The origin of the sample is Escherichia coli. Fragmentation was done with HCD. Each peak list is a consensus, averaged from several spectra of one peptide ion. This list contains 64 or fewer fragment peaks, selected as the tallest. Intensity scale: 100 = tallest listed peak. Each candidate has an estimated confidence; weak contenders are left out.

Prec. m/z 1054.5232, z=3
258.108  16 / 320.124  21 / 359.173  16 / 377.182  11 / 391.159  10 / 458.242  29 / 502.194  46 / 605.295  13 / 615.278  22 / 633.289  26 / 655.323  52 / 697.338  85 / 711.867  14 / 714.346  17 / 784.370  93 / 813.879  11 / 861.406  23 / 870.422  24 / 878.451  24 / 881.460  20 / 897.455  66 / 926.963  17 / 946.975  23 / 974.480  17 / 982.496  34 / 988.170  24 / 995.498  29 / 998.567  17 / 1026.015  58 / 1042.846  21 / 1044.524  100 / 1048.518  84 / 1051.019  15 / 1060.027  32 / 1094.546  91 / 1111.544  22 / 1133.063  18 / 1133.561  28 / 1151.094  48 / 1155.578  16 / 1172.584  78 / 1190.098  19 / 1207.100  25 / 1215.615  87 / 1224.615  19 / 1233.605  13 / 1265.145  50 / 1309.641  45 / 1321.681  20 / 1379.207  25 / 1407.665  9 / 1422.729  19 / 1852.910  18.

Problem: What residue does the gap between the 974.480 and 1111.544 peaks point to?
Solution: Difference 137.064, in line with histidine (H) (residue mass 137.059).

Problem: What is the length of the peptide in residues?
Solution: Residues: 28.

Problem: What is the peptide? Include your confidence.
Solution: EAGFDLVELHSAHGYLLHQFLSPSSNHR (prob. 99%)

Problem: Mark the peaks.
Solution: y9 (1044.52) | y7 (784.37) | y19++ (1094.55) | y21++ (1215.62) | y6 (697.34) | precursor-H2O+++ (1048.52) | y10 (1172.58) | y8 (897.46) | y18++ (1026.02) | y11++ (655.32) | y22++ (1265.15) | y20++ (1151.09) | b5-H2O (502.19) | y11 (1309.64) | y17++ (982.50) | b18++ (995.50) | b20++ M+1 (1133.56) | b6 (633.29) | y24++ (1379.21) | y21-NH3++ (1207.10) | y15++ (878.45) | b16++ (870.42) | y16++ (946.98) | b8 (861.41) | b6-H2O (615.28) | b10 (1111.54) | GFD internal (320.12) | y23++ (1321.68) | b22-NH3++ (1224.62) | y12 (1422.73) | b17 (1852.91) | b20++ (1133.06) | b9 (974.48) | b17++ (926.96) | b7-H2O (714.35) | b3 (258.11) | b19-NH3++ (1051.02) | y12++ (711.87) | a6 (605.30) | b15++ (813.88) | AGFD internal (391.16)

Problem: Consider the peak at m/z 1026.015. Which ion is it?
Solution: Ion: y18++. m/z: 1026.015. Corresponds to the last 18 residues (SAHGYLLHQFLSPSSNHR), charge 2+.

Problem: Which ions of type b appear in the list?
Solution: b3, b6, b8, b9, b10, b15, b16, b17, b18 and b20.